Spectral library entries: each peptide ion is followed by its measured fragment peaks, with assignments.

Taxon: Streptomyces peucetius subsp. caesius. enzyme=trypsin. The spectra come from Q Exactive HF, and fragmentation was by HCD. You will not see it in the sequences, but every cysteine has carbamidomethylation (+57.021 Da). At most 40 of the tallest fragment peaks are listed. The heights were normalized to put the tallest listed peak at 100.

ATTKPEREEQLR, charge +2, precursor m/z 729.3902
103.0514	8	?
129.1027	99	?
157.1097	9	y1-H2O
175.1191	98	y1
182.3398	13	?
202.9332	8	?
212.1394	23	internal TK-H2O
225.1516	24	?
230.1503	57	internal TK
256.1279	15	b3-H2O
301.5258	13	?
415.7284	15	y6(2+)
416.2614	32	y3
527.2925	8	y4-H2O
528.7739	17	y8(2+)
545.3044	27	y4
584.3032	16	?
585.7924	13	b10(2+)
592.8231	13	y9(2+)
628.3332	17	b6
634.8449	10	?
674.3448	12	y5
699.3680	15	?
707.3771	44	?
711.8739	20	?
720.3846	52	p-H2O(2+)
720.8811	99	p-NH3(2+)
913.4665	17	b8
990.8044	9	?
996.5189	24	?
1014.5262	14	a9
1015.5480	10	?
1022.4926	12	?
1039.5157	100	y8-NH3
1042.5159	26	b9
1056.5538	11	y8
1170.5784	13	b10
1255.6532	20	?
1283.6608	31	b11
1301.6927	14	?
Match confidence: 99%

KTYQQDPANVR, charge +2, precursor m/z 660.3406
101.0715	3	imm Q
101.1075	3	a1
112.0865	3	imm R-NH3
129.1025	44	?
130.0857	3	?
136.0753	9	imm Y
147.1128	5	?
158.0925	3	y1-NH3
175.1194	14	y1
186.1240	5	?
195.1130	3	?
208.7705	2	?
212.1396	6	b2-H2O
213.1240	2	b2-NH3
224.7189	2	?
225.2401	10	?
230.1497	7	b2
237.1231	5	?
292.1280	6	internal YQ
301.5074	4	?
349.1863	3	?
388.2344	3	y3
450.6305	2	?
539.2966	4	y5-NH3
556.3214	100	y5
632.3126	3	?
651.3326	7	p-H2O(2+)
651.8276	8	p-NH3(2+)
671.3465	9	y6
764.3583	13	b6
799.4040	10	y7
800.3911	5	?
910.4333	5	y8-NH3
927.4630	11	y8
1073.4733	3	?
1090.5295	21	y9
1173.5618	3	y10-H2O
1191.5720	16	y10
1202.5245	4	?
Match confidence: 99%